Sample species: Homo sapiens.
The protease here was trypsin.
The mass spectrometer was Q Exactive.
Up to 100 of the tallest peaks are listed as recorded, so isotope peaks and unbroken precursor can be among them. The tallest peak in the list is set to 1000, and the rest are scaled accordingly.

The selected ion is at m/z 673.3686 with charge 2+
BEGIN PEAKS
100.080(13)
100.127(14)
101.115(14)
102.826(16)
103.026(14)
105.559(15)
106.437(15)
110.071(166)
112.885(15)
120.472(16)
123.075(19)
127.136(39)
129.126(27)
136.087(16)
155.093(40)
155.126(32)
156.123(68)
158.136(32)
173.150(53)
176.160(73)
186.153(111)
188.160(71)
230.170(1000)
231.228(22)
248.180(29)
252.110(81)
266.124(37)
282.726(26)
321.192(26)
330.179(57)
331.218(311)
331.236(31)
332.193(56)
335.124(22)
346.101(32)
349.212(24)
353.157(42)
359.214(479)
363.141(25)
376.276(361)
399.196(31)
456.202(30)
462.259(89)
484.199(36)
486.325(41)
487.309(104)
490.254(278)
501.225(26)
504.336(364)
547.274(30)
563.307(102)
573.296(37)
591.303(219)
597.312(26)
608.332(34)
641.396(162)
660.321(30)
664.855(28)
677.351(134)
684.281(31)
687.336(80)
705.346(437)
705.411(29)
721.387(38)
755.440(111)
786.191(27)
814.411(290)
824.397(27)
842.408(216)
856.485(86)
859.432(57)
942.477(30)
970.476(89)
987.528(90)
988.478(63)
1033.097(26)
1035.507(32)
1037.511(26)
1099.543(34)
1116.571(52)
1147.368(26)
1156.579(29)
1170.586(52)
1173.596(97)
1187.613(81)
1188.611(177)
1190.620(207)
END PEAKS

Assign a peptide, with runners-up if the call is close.
[TMT6plex]-EMTNHQK[TMT6plex] (almost certain, 99%)

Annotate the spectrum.
y1: 376.276
y2: 504.336
y3: 641.396
y4: 755.440
y5: 856.485
y6: 987.528
b1: 359.214
b2: 490.254
b3: 591.303
b4: 705.346
b5: 842.408
y2-H2O: 486.325
y2-NH3: 487.309
b3-H2O: 573.296
b4-H2O: 687.336
b5-H2O: 824.397
a1: 331.218
a2: 462.259
a3: 563.307
a4: 677.351
a5: 814.411
prec-NH3(2+): 664.855
internal NH: 252.110
internal HQ: 266.124
internal TNH: 353.157
internal MTNH: 484.199
imm H: 110.071
whole tag: 230.170
reporter ion: 127.136
reporter ion: 129.126

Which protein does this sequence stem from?
Kinesin-1 heavy chain (KIF5B, P33176), residues 542 to 548.

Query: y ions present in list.
y1, y2, y3, y4, y5 and y6.

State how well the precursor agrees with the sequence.
The mass error is +0.1 ppm, as the calculated m/z is 673.3686.

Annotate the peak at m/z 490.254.
m/z 490.254 is b2: the first 2 residues (EM), charge 1+.